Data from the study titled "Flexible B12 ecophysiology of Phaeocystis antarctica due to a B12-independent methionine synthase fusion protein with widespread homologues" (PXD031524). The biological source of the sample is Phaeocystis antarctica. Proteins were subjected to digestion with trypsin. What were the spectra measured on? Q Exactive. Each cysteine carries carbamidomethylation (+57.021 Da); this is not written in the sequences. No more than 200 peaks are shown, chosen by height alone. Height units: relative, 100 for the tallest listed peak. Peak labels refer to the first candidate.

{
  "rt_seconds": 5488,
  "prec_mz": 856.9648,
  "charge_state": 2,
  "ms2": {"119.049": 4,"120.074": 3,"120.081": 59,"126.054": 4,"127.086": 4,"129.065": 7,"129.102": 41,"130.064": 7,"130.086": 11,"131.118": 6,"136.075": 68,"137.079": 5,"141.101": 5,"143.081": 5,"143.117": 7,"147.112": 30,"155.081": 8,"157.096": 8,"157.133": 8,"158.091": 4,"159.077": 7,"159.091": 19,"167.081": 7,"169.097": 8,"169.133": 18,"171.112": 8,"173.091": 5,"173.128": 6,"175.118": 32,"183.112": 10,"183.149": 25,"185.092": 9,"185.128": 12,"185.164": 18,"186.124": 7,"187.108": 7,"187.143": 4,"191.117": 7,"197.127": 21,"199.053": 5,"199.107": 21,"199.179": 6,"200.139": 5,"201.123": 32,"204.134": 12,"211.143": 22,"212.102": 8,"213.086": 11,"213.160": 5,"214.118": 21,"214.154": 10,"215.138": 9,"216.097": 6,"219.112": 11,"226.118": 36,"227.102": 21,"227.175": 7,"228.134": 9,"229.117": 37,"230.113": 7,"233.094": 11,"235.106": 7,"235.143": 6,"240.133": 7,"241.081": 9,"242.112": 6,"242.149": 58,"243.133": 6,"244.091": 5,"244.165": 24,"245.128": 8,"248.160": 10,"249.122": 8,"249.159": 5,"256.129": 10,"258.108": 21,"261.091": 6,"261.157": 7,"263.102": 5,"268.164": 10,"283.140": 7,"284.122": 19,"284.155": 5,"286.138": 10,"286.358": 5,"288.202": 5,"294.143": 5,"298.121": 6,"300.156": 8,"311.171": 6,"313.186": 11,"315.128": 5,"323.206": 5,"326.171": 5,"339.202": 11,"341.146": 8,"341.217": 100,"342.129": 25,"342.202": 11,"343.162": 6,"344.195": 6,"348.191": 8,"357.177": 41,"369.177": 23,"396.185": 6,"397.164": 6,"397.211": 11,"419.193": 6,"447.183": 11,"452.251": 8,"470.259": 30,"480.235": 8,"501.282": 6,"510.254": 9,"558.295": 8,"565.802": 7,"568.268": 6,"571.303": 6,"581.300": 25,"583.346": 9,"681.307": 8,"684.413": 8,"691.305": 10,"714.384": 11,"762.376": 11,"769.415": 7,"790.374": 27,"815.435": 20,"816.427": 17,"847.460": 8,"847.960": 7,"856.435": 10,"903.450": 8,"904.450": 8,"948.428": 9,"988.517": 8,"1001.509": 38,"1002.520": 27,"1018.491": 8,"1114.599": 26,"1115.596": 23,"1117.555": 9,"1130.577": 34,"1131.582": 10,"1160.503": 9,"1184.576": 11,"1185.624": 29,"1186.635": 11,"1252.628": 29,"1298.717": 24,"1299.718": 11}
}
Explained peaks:
ion	m/z
y_1+	147.112
y_2+	244.165
y_3+	341.217
y_6+	684.413
y_7+	847.460
y_10+	1130.577
y_10++	565.802
b_2+	229.117
b_3+	342.202
b_4+	470.259
b_5+	583.346
y_1-H2O+	129.102
y_1-NH3+	130.086
y_3-H2O+	323.206
b_4-H2O+	452.251
a_2+	201.123
internal PAD	284.122
internal QLP	339.202
internal PFV	344.195
internal DIQ	357.177
internal PADY	447.183
internal PADYPF	691.305
imm F	120.081
imm Y	136.075
imm Y 13C	137.079
y_10+ 13C	1131.582
Top candidate: IDIQLPADYPFVPPK [very strong]
Molecular formula: C83H125N17O22 | Monoisotopic mass: 1711.9185 Da | Mass error: -2.0 ppm | Bond coverage: 9 of 14 | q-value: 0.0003 | Protein: E2 ubiquitin-conjugating enzyme (PANT1444_LOCUS20076, A0A7S0I3C1) | Residues: 70-84 | Precursor neutral mass: 1711.915 Da | Residues whose order the peaks leave open: I1-D2, P6-D8, P10-V12